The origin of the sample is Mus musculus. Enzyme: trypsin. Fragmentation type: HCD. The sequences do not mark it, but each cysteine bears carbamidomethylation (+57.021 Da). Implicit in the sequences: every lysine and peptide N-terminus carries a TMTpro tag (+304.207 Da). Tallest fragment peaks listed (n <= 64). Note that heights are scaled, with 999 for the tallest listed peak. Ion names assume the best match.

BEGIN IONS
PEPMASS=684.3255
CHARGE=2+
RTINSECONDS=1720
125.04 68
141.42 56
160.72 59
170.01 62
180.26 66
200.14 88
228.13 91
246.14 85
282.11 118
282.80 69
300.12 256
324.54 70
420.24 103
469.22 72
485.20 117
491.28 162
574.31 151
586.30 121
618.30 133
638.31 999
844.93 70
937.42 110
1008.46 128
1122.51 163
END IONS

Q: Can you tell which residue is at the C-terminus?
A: It is asparagine (N).

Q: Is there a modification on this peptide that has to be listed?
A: Reportable modification: yes; oxidation on M3.

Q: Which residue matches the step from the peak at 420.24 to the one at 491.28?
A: Delta = 71.04; match: alanine (A) (residue mass 71.04).

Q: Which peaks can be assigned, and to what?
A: y2-H2O 228.13, y2 246.14, PSD-H2O internal 282.11, PSD internal 300.12, b1 420.24, PSDAN internal 485.20, b2 491.28, b3-CH4SO 574.31, b3 638.31, b6 937.42, b7 1008.46, b8 1122.51

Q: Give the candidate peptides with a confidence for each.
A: DAM[Oxidation]PSDANLN - confident, 99%

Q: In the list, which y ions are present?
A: y2.

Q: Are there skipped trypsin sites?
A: None were missed.

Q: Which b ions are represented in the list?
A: b1, b2, b3, b6, b7 and b8.